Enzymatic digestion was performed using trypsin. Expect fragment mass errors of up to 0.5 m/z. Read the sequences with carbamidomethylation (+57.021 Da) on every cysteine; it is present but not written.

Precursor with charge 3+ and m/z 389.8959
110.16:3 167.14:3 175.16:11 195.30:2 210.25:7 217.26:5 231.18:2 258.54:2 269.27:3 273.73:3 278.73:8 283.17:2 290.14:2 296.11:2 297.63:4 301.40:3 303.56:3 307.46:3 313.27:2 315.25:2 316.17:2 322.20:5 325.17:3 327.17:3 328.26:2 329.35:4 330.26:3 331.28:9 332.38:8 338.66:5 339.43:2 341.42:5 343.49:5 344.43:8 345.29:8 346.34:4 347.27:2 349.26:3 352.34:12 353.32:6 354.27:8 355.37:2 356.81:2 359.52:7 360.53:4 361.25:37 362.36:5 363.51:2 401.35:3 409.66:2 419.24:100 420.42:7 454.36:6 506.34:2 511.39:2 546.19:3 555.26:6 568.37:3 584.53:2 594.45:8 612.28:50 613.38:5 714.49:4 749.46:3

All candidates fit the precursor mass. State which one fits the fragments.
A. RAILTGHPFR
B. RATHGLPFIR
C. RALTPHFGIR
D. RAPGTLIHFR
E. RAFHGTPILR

A. The b and y ion matches total 13 for A, 4 for B, 7 for C, 6 for D and 4 for E.

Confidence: 0.99
Fragment assignments: imm H 110.16, y1+ 175.16, a3+ 313.27, y2+ 322.20, y3+ 419.24, y3+ iso1 420.42, b4+ 454.36, b6+ 612.28, y6+ 714.49, b7+ 749.46